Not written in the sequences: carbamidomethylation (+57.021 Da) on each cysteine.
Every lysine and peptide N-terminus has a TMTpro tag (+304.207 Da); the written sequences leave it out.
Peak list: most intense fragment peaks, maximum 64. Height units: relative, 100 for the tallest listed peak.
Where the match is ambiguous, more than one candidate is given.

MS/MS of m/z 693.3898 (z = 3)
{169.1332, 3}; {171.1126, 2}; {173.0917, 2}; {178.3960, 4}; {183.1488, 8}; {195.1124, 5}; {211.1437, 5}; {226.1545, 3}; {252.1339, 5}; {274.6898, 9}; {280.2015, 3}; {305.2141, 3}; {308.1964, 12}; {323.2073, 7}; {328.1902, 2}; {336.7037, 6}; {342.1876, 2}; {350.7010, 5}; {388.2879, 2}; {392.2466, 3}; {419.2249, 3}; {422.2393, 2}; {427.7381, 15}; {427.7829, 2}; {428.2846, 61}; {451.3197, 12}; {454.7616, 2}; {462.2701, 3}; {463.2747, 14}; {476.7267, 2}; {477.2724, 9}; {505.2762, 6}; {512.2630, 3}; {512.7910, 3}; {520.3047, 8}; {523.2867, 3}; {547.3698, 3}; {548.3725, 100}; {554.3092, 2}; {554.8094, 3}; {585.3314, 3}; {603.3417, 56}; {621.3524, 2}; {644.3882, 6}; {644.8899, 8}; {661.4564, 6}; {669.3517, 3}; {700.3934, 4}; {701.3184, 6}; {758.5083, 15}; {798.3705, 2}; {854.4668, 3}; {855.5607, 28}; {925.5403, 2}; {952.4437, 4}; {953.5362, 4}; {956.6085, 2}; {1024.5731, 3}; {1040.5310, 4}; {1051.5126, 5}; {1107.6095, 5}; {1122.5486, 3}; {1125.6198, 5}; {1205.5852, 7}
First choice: SQT(ph)PPGVATPPIPK 99%
PTMs: phosphorylation on T3
Formula: C79[13C]14H155N18[15N]4O28P
Calculated mass: 2077.1470 Da
Precursor error: +0.3 ppm
Order not shown by the fragments: P5-G6
Peak labels: 548.3725 -> y2 | 428.2846 -> y5²⁺ | 603.3417 -> b3-H3PO4 | 855.5607 -> y5 | 758.5083 -> y4 | 308.1964 -> internal-PPI | 451.3197 -> y1 | 274.6898 -> y2²⁺ | 520.3047 -> b2 | 183.1488 -> internal-PI-CO | 1205.5852 -> b9-H2O | 701.3184 -> b3 | 661.4564 -> y3 | 195.1124 -> internal-PP | 1125.6198 -> b9-H3PO4 | 1051.5126 -> b7 | 211.1437 -> internal-PI | 252.1339 -> internal-PPG | 953.5362 -> b7-H3PO4 | 700.3934 -> b4-H3PO4 | 952.4437 -> b6 | 392.2466 -> b1 | 305.2141 -> cleaved tag | 523.2867 -> internal-PPGVAT | 1024.5731 -> b8-H3PO4 | 854.4668 -> b6-H3PO4 | 1122.5486 -> b8 | 171.1126 -> internal-VA | 956.6085 -> y6 | 173.0917 -> internal-AT | 422.2393 -> internal-PPGVA | 798.3705 -> b4

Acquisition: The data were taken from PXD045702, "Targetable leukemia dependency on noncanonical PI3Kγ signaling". The sample comes from Homo sapiens. Enzyme used for proteolysis: trypsin. Acquired on Orbitrap Fusion Lumos with HCD.